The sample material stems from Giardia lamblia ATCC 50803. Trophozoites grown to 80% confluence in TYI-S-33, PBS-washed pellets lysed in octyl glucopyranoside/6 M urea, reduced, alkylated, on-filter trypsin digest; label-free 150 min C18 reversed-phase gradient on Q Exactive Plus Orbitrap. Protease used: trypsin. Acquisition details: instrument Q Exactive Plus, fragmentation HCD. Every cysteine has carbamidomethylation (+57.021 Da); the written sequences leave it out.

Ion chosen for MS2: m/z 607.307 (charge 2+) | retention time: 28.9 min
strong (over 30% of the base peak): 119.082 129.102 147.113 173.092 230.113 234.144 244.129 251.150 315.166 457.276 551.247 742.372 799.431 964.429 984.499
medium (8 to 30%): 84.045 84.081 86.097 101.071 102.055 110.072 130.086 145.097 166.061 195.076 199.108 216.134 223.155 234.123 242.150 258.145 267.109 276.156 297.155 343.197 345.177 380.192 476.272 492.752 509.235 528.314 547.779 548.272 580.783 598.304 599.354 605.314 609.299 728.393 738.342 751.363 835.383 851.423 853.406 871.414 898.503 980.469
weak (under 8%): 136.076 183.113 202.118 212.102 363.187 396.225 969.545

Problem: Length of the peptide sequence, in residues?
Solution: Its length is 10 residues.

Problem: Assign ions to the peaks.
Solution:
mz,ion
147.113,y1 +K
234.144,y2 +S
363.187,y3 +E
476.272,y4 +L
605.314,y5 +E
742.372,y6 +H
871.414,y7 +E
984.499,y8 +L
492.752,y8++
230.113,b2 +TQ
343.197,b3 +L
609.299,b5 +EH
738.342,b6 +E
851.423,b7 +L
980.469,b8 +E
129.102,y1-H2O
130.086,y1-NH3
216.134,y2-H2O
345.177,y3-H2O
853.406,y7-H2O
547.779,y9-H2O++
548.272,y9-NH3++
212.102,b2-H2O
202.118,a2
598.304,p-H2O++
242.150,internal-QL
267.109,internal-EH
380.192,internal-LEH
509.235,internal-LEHE
84.045,E-H2O immonium
84.081,K-NH3 immonium
86.097,L/I immonium
101.071,Q immonium
102.055,E immonium
110.072,H immonium

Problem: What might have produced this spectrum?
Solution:
#1 TQLEHELESK 99%

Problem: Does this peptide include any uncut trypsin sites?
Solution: None present.

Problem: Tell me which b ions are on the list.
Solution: b2, b3, b5, b6, b7 and b8.